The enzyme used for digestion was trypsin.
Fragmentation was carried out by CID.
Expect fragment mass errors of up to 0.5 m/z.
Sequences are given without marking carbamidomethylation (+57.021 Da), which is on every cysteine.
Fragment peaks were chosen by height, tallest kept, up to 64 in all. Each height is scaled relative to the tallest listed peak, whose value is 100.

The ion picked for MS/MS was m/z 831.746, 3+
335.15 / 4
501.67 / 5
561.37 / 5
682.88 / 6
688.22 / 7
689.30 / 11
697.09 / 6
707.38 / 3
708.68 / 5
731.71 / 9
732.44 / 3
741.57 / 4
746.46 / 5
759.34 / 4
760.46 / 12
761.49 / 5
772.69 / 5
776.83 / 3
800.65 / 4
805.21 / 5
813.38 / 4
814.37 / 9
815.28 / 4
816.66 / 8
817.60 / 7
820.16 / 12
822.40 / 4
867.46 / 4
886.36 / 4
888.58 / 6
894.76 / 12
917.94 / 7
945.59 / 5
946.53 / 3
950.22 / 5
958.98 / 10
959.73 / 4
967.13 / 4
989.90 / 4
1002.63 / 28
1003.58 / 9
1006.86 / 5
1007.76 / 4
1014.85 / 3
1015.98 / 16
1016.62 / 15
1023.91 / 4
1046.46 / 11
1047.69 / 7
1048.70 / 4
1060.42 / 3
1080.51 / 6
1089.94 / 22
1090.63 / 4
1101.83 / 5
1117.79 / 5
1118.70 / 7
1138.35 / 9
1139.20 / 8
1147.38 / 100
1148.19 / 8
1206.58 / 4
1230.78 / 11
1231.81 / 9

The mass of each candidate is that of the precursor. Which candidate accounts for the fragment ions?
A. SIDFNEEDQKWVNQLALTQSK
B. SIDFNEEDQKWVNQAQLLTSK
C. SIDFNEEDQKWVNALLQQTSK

B, which is SIDFNEEDQKWVNQAQLLTSK. The b and y ions that match come to 18 for A, 23 for B and 18 for C.

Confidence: firm
Peak annotations:
m/z 335.15: y3
m/z 561.37: y5
m/z 760.46: y7
m/z 888.58: y8
m/z 1002.63: y9
m/z 1101.83: y10
m/z 894.76: y15^2
m/z 958.98: y16^2
m/z 1015.98: y17^2
m/z 1089.94: y18^2
m/z 1147.38: y19^2
m/z 1206.58: b10
m/z 746.46: b12^2
m/z 867.46: b14^2
m/z 967.13: b16^2
m/z 1060.42: b9-H2O
m/z 689.30: y6 or b6-NH3
m/z 761.49: y7 iso1
m/z 1003.58: y9 iso1